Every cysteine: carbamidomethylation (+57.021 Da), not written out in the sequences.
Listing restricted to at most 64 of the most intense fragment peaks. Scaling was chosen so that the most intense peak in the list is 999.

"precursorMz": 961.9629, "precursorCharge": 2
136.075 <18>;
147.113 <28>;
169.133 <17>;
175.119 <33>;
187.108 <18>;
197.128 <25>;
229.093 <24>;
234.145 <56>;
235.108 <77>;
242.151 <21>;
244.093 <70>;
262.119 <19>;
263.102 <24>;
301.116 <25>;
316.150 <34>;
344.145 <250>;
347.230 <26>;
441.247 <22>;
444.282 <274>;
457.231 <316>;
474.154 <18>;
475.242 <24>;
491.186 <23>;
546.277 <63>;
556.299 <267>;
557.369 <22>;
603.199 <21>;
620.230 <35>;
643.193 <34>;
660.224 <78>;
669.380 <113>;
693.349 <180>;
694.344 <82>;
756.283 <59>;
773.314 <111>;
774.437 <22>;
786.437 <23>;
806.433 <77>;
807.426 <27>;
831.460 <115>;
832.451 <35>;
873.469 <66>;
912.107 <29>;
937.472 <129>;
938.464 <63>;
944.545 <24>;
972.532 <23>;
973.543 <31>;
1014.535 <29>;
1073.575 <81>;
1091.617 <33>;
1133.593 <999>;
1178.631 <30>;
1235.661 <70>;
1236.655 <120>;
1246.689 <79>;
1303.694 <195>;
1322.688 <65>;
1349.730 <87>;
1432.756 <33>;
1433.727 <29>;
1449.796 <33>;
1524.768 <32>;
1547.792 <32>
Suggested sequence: DFNNEGLPVMIFANWR (very strong, 99%)
Monoisotopic mass: 1921.9145 Da | Bond coverage: 11 of 15 | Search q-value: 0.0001 | Neutral mass: 1921.911 Da | Stretches of unproven order: D1-F2, P8-V9, N14-W15
Fragment matches:
int(PV-CO)	169.13
y1	175.12
int(PV)	197.13
int(NN)	229.09
a2	235.11
int(NE)	244.09
int(FN)	262.12
b2	263.10
int(NEG)	301.12
y3-H2O	457.23
b4-NH3	474.15
y3	475.24
b4	491.19
y4	546.28
b5-NH3	603.20
b5	620.23
b6-NH3	660.22
y5	693.35
b7-NH3	773.31
y6	806.43
y7	937.47
y9	1133.59
y10	1246.69
y11	1303.69
y12	1432.76

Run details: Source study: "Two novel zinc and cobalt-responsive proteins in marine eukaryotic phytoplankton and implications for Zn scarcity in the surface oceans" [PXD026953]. Experimental condition: organism: Thalassiosira pseudonana; strain: CCMP1335; material: whole cells; treatment: zinc added (no cobalt); time: log phase; medium: EDTA-buffered trace metal seawater medium. The protease here was trypsin. Mass spectrometer used: Q Exactive.